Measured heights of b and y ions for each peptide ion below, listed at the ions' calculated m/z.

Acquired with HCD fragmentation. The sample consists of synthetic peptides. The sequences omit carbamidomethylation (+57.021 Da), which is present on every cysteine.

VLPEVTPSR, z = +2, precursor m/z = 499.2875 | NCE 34
175.1190: 6152 y1
213.1598: 1281 b2
359.2037: 2042 y3
393.2112: 9492 y7^2
460.2514: 3875 y4
559.3198: 9014 y5
688.3624: 7188 y6
785.4152: 10000 y7

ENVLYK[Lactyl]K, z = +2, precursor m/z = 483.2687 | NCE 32
147.1128: 1859 y1
244.0928: 4189 b2
312.1918: 372 y4^2
343.1612: 876 b3
347.2289: 5757 y2
456.2453: 182 b4
510.2922: 10000 y3
619.3086: 10 b5
623.3763: 7051 y4
722.4447: 2029 y5
836.4876: 284 y6

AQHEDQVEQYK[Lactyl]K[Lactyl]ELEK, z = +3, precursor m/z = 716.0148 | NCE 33
147.1128: 2386 y1
200.1030: 348 b2
276.1554: 2211 y2
291.1194: 226 b5^2
337.1619: 1516 b3
355.1486: 879 b6^2
359.7027: 229 y5^2
389.2395: 2712 y3
404.6828: 641 b7^2
459.7607: 1110 y6^2
466.2045: 1838 b4
469.2041: 634 b8^2
518.2820: 3643 y4
541.2924: 1257 y7^2
581.2314: 2476 b5
605.3217: 120 y8^2
614.7651: 120 b10^2
709.2900: 10000 b6
718.3981: 8608 y5
808.3584: 6465 b7
918.5142: 8047 y6
937.4010: 3928 b8
1065.4596: 2401 b9
1081.5775: 7363 y7
1209.6361: 2876 y8
1228.5229: 1631 b10
1338.6787: 1555 y9
1428.6390: 690 b11

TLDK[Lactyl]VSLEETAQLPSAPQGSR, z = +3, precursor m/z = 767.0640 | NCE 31
175.1190: 1070 y1
215.1390: 626 b2
262.1510: 189 y2
272.6455: 37 y5^2
308.1641: 312 y6^2
330.1660: 378 b3
358.6949: 45 b6^2
400.2065: 1506 y8^2
447.2310: 95 y4
456.7485: 385 y9^2
479.7582: 72 b8^2
530.2820: 577 b4
544.2795: 2079 b9^2
544.2838: 2079 y5
594.8033: 99 b10^2
615.3209: 502 y6
629.3505: 1100 b5
694.3512: 54 b12^2
716.3825: 160 b6
799.4057: 10000 y8
799.4196: 10000 b14^2
829.4666: 371 b7
878.4542: 32 b16^2
912.4897: 1110 y9
926.9806: 20 b17^2
958.5092: 445 b8
1040.5483: 640 y10
1087.5518: 298 b9
1111.5854: 141 y11
1188.5994: 92 b10
1212.6332: 19 y12
1341.6757: 28 y13

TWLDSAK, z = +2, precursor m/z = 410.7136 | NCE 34
147.1128: 5728 y1
218.1499: 2588 y2
288.1343: 2622 b2
305.1819: 7725 y3
420.2089: 4043 y4
533.2930: 10000 y5
719.3723: 1707 y6

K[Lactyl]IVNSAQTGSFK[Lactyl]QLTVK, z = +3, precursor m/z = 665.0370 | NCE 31
147.1128: 10000 y1
207.1416: 146 b3^2
314.2074: 2703 b2
347.2289: 818 y3
394.7475: 142 y6^2
413.2758: 1243 b3
457.7507: 558 b8^2
460.3130: 1159 y4
468.2816: 1208 y7^2
527.3188: 548 b4
540.3084: 73 y9^2
588.3715: 1395 y5
603.3117: 176 b11^2
614.3508: 1289 b5
654.8615: 248 y11^2
685.3879: 384 b6
690.3801: 1220 y12^2
703.3698: 706 b12^2
767.3990: 140 b13^2
788.4876: 2157 y6
813.4465: 690 b7
823.9410: 393 b14^2
914.4942: 281 b8
935.5560: 925 y7
971.5156: 151 b9
1022.5881: 1864 y8
1079.6095: 480 y9
1180.6572: 2252 y10
1205.6161: 61 b11

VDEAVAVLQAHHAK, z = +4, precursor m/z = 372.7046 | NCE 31
147.1128: 10000 y1
178.1080: 41 y3^2
215.1026: 3616 b2
218.1499: 1161 y2
246.6375: 66 y4^2
268.8207: 208 y7^3
282.1561: 760 y5^2
301.8435: 269 y8^3
344.1452: 2412 b3
346.1854: 1820 y6^2
355.2088: 3977 y3
358.5453: 117 y10^3
402.7274: 7720 y7^2
415.1823: 6152 b4
425.2386: 137 y12^3
452.2616: 3660 y8^2
487.7802: 5898 y9^2
492.2677: 1069 y4
514.2507: 1210 b5
537.3143: 364 y10^2
563.3049: 3452 y5
572.8329: 315 y11^2
585.2878: 928 b6
684.3563: 155 b7
691.3634: 2379 y6
797.4404: 19 b8
804.4475: 1630 y7
903.5159: 47 y8

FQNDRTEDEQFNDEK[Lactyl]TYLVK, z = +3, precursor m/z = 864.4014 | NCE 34
147.1128: 7402 y1
246.1812: 4421 y2
276.1343: 5464 b2
359.2653: 3945 y3
446.2014: 673 b7^2
503.7149: 1556 b8^2
522.3286: 3252 y4
568.2361: 2401 b9^2
623.3763: 3530 y5
632.2654: 2152 b10^2
661.3052: 823 b5
823.4924: 3650 y6
891.3955: 2603 b7
952.5350: 3193 y7
1006.4225: 10000 b8
1067.5619: 5293 y8
1135.4651: 9434 b9
1158.5349: 1508 y18^2
1181.6049: 6216 y9
1263.5237: 7271 b10
1328.6732: 2996 y10
1410.5920: 1057 b11
1524.6350: 870 b12

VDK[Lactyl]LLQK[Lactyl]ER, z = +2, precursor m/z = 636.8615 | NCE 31
175.1190: 4067 y1
215.1026: 990 b2
304.1616: 1815 y2
415.2187: 7515 b3
429.7558: 103 y6^2
504.2776: 2739 y3
528.3028: 1936 b4
529.8138: 1404 y7^2
587.3273: 361 y8^2
632.3362: 6528 y4
641.3868: 363 b5
745.4203: 10000 y5
769.4454: 145 b6
858.5043: 7007 y6
1058.6205: 1324 y7
1173.6473: 1476 y8

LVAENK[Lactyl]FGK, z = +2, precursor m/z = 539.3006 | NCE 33
147.1128: 453 y1
204.1343: 576 y2
213.1598: 2375 b2
284.1969: 335 b3
351.2027: 1318 y3
433.2243: 131 y7^2
482.7585: 83 y8^2
551.3188: 739 y4
665.3617: 1594 y5
794.4043: 1416 y6
865.4414: 10000 y7
964.5098: 1252 y8

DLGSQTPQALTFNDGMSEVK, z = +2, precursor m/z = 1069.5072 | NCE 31
147.1128: 2053 y1
229.1183: 1713 b2
246.1812: 259 y2
286.1397: 2617 b3
373.1718: 2524 b4
501.2303: 515 b5
593.2963: 274 y5
602.2780: 4353 b6
650.3178: 2578 y6
699.3308: 434 b7
765.3447: 2489 y7
768.8718: 1376 y14^2
879.3876: 2026 y8
883.4249: 542 y16^2
898.4265: 2054 b9
955.4517: 942 y18^2
1011.5106: 1439 b10
1026.4561: 3630 y9
1112.5582: 304 b11
1127.5038: 6392 y10
1240.5878: 2073 y11
1311.6249: 1161 y12
1439.6835: 889 y13
1488.6965: 1329 b14
1536.7363: 10000 y14
1637.7839: 1399 y15
1676.7584: 446 b16

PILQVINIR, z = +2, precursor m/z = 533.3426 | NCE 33
175.1190: 1307 y1
211.1441: 4104 b2
288.2030: 312 y2
324.2282: 710 b3
402.2459: 657 y3
452.2867: 555 b4
515.3300: 1445 y4
614.3984: 2876 y5
742.4570: 3984 y6
855.5411: 10000 y7
968.6251: 2036 y8